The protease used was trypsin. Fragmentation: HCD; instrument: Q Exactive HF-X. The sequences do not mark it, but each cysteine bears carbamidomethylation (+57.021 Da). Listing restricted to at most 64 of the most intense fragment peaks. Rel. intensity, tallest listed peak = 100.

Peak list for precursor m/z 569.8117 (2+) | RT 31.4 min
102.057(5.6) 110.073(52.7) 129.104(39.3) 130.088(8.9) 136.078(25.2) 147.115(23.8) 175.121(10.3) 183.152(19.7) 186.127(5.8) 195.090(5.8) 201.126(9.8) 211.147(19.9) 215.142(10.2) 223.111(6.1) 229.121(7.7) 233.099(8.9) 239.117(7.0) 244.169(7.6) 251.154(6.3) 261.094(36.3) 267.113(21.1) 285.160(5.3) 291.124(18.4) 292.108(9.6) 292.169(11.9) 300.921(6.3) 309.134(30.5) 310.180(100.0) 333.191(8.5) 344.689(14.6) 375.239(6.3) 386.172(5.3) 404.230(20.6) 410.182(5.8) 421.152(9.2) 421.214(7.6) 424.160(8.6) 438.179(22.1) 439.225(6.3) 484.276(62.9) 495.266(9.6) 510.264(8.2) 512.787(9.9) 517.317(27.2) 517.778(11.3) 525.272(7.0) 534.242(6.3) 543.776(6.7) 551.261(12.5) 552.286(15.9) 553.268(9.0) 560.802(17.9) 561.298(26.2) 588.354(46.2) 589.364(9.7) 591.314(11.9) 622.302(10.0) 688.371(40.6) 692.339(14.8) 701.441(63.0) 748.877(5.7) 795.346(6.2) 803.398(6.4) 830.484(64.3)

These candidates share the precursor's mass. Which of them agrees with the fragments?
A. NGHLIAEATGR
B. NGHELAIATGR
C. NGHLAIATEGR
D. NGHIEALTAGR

Result: B, NGHELAIATGR.

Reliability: high
Ion assignments: [(102.057, "Imm-E"), (110.073, "Imm-H"), (175.121, "y1"), (195.090, "internal GH"), (239.117, "internal HE-CO"), (267.113, "internal HE"), (291.124, "b3-H2O"), (292.108, "b3-NH3"), (309.134, "b3"), (333.191, "y3"), (404.230, "y4"), (410.182, "a4"), (421.152, "b4-NH3"), (438.179, "b4"), (484.276, "y9^2+"), (512.787, "y10^2+"), (517.317, "y5"), (534.242, "b5-NH3"), (551.261, "b5"), (560.802, "p-H2O^2+"), (561.298, "p-NH3^2+"), (588.354, "y6"), (622.302, "b6"), (701.441, "y7"), (830.484, "y8")]